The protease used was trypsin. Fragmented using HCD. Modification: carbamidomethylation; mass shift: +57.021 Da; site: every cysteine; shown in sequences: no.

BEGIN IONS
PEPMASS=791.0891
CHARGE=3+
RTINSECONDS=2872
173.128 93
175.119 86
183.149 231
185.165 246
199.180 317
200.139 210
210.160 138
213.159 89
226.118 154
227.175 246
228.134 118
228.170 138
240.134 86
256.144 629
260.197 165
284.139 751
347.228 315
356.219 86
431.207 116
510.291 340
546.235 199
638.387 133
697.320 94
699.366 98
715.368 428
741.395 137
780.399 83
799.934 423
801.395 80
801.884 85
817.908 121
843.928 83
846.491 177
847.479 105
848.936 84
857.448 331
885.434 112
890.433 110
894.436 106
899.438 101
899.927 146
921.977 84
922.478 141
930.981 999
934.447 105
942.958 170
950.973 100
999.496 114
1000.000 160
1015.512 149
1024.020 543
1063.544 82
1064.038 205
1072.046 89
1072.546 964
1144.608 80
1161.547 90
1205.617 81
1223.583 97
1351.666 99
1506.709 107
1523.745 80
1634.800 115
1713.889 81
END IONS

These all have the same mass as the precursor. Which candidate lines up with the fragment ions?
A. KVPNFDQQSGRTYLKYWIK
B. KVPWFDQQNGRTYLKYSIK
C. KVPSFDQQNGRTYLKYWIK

Answer: B
For the b and y ions, the match counts are 6 for A, 11 for B and 6 for C.

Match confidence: 0.99
Fragment assignments:
ion	m/z
b2-H2O	210.160
b2	228.170
internal PW-CO	256.144
y2	260.197
internal PW	284.139
y3	347.228
internal PWF	431.207
y4	510.291
internal PWFD	546.235
y5	638.387
y17 3+	715.368
y13 2+	799.934
y14-NH3 2+	848.936
y14 2+	857.448
y15-H2O 2+	921.977
b15-H2O 2+	922.478
y15 2+	930.981
y16-NH3 2+	1015.512
y16 2+	1024.020
y17-H2O 2+	1063.544
y17-NH3 2+	1064.038
y17 2+	1072.546
y14	1713.889